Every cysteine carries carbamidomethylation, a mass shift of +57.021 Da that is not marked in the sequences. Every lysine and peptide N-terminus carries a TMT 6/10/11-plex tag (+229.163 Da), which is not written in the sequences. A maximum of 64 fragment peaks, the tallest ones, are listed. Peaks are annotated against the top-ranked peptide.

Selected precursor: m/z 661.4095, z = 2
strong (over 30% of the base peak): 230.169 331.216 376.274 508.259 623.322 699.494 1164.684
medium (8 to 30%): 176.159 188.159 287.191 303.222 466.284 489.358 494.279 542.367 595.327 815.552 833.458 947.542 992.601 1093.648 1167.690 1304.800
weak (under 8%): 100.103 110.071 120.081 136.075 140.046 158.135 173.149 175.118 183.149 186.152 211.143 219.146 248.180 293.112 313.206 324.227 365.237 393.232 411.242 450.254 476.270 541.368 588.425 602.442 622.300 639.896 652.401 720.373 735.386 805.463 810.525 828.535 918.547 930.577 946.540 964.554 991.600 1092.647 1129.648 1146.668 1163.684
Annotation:
y1: 376.27
y2: 489.36
y3: 602.44
y4: 699.49
y5: 828.54
y6: 991.60
b1: 331.22
b2: 494.28
b3: 623.32
b4: 720.37
b5: 833.46
b6: 946.54
y5-H2O: 810.53
b2-H2O: 476.27
a1: 303.22
a2: 466.28
a3: 595.33
a5: 805.46
a6: 918.55
precursor-H2O 2+: 652.40
internal-PL-CO: 183.15
internal-PL: 211.14
internal-YE: 293.11
internal-PLL: 324.23
immonium Y: 136.08
cleaved tag: 230.17
Candidates:
- TYEPLLK (confidence 99%)
Modified residues: only the fixed ones | Precursor error: -1.1 ppm | Intensity explained: 60% | Bond coverage: 6 of 6 | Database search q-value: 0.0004 | Taxon: Nematostella vectensis | Observed mass: 1320.804 Da | Residues the ladder does not order: none

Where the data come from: The sample under study is from Nematostella vectensis. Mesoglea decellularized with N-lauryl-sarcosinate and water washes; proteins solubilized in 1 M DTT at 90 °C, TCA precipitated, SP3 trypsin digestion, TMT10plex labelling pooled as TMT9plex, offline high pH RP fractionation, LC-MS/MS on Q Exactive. Recorded for this sample: material: decellularized mesoglea (extracellular matrix). Cleaved with trypsin. Spectra from Q Exactive.